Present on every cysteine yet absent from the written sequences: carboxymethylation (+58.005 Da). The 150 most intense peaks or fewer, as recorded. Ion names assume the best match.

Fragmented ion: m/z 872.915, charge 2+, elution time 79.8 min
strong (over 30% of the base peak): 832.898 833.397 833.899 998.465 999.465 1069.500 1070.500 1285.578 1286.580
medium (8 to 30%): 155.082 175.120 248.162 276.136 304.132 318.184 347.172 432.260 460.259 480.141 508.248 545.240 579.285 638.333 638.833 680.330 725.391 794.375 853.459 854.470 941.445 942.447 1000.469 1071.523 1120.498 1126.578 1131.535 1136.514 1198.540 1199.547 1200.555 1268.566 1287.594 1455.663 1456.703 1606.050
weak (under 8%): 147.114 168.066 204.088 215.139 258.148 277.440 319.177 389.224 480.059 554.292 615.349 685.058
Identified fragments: {"147.114": "y1", "248.162": "y2", "258.148": "GLS internal", "276.136": "AFG internal", "318.184": "FGL internal", "319.177": "a4", "347.172": "b4", "432.260": "a5", "460.259": "b5", "508.248": "y4", "579.285": "y5", "680.330": "y6", "794.375": "y7", "941.445": "y8", "998.465": "y9", "999.465": "y9 iso1", "1000.469": "y9 iso2", "1069.500": "y10", "1070.500": "y10 iso1", "1198.540": "y11", "1199.547": "y11 iso1", "1200.555": "y11 iso2", "1268.566": "y12-NH3", "1285.578": "y12", "1286.580": "y12 iso1", "1287.594": "y12 iso2"}
Best candidate: AAFGLSEAGFNTACVTK (99%)
Calculated monoisotopic mass: 1743.8138 Da
Intensity explained: 54%
Precursor neutral mass: 1743.815 Da

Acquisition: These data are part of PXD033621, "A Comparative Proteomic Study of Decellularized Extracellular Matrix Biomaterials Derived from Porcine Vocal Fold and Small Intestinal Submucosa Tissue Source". This sample is of Sus scrofa origin. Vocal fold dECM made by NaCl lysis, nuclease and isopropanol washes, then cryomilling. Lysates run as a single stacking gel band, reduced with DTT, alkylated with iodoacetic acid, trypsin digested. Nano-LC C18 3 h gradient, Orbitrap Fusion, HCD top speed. Sample details: material: vocal fold; treatment: decellularized. The proteins underwent trypsin digestion. MS instrument: Orbitrap Fusion.